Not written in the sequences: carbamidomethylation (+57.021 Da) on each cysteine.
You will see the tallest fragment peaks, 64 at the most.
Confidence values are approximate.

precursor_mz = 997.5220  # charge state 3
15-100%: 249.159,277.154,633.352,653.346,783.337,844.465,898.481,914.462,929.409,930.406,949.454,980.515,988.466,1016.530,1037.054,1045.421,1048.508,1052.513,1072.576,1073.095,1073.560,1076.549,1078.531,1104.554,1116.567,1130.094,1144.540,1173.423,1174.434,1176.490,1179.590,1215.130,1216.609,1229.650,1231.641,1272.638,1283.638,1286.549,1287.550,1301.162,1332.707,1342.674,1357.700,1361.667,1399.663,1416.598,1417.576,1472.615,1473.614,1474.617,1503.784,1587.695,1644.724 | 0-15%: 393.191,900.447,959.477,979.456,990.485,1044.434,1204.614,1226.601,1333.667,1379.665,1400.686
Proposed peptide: IYLGDGLDALGQSALGELKPTSIDESSLK
Conf.: 90%
Mods: none; Calculated mass: 2989.5496 Da; Mass error: -1.8 ppm; Explained intensity: 33%; Backbone bonds with an ion: 12 of 28; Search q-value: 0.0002; Measured neutral mass: 2989.544 Da
Marked peaks: a2 249.159, b2 277.154, y16²⁺ 844.465, b9-H2O 900.447, y19²⁺ 980.515, y20²⁺ 1037.054, y21²⁺ 1072.576, y10 1076.549, y22²⁺ 1130.094, y24²⁺ 1215.130, b12 1216.609, y25²⁺ 1272.638, y26²⁺ 1301.162, y27²⁺ 1357.700, y14 1503.784

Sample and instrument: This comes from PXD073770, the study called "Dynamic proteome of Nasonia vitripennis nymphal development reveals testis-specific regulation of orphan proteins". The sample material stems from Nasonia vitripennis. The protein sample was treated with trypsin for digestion. Acquired on Q Exactive HF.